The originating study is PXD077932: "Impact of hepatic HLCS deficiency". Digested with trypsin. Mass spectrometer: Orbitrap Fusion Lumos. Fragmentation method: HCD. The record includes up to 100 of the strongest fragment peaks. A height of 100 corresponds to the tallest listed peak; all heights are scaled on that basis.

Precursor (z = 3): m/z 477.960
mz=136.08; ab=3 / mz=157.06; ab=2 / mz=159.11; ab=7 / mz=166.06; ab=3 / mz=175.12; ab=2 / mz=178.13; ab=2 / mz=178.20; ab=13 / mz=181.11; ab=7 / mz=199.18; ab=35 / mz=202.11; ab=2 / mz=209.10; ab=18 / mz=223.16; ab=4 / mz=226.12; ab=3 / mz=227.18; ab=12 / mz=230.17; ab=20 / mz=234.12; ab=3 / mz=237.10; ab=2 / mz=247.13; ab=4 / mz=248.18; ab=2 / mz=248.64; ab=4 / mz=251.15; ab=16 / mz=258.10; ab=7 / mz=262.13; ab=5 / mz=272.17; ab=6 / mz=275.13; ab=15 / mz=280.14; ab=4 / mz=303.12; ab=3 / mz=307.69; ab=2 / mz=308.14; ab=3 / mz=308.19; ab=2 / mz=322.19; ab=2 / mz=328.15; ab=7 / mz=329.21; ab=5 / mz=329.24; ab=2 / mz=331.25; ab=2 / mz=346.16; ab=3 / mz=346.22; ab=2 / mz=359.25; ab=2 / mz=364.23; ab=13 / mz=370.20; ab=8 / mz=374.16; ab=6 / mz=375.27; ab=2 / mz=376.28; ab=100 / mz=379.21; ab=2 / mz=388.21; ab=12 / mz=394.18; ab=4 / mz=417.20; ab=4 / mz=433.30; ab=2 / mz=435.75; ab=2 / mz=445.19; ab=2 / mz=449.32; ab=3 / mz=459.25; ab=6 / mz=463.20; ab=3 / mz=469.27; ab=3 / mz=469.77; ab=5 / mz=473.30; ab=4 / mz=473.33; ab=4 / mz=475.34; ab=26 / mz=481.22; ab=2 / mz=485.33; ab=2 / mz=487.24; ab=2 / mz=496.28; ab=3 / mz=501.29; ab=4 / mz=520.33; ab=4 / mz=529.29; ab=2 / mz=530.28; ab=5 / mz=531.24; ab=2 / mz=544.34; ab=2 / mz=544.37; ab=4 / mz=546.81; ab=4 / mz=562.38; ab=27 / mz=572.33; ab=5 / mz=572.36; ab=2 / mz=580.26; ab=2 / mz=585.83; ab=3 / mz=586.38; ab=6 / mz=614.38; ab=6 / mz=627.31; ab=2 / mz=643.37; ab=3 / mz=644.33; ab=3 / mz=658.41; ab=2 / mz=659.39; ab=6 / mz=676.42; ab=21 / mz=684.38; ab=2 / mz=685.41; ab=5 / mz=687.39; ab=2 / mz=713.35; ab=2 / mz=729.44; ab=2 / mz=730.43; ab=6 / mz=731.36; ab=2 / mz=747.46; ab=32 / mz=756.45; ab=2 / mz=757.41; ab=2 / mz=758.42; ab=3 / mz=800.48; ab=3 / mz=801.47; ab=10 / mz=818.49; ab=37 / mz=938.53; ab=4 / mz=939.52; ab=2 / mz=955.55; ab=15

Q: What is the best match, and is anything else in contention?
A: {"ILLHHAANSVK(+229.16)": 0.99}

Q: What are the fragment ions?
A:
y1 376.28
y6 818.49
a2 199.18
y5 747.46
y3 562.38
y2 475.34
y4 676.42
cleaved tag 230.17
int HA 209.10
int LH 251.15
int HH 275.13
y7 955.55
int LLH 364.23
b2 227.18
int LHH 388.21
y6-NH3 801.47
int HA-CO 181.11
y5-NH3 730.43
b5 614.38
int LHHA 459.25
a5 586.38
y4-NH3 659.39
b6 685.41
y7-NH3++ 469.77
y3-H2O 544.37
int LLHH 501.29
y7-NH3 938.53
int HAAN 394.18
int HAA 280.14
y8++ 546.81
int HH-CO 247.13
int LH-CO 223.16
int HHAA 417.20
y7-H2O++ 469.27
y6-H2O 800.48
int HHA 346.16
b9-H2O 939.52
b7 756.45
b8++ 435.75
y5-H2O 729.44
y4-H2O 658.41
y1-NH3 359.25
b5++ 307.69

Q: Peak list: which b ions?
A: b2, b5, b6, b7 and b8.

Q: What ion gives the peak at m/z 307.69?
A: Assignment for m/z 307.69: b5++, i.e. the first 5 residues (ILLHH), charge 2+.

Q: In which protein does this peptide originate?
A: Succinate-semialdehyde dehydrogenase, mitochondrial (Aldh5a1, Q8BWF0), residues 279 to 289.

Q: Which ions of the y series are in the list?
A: y1, y2, y3, y4, y5, y6, y7 and y8.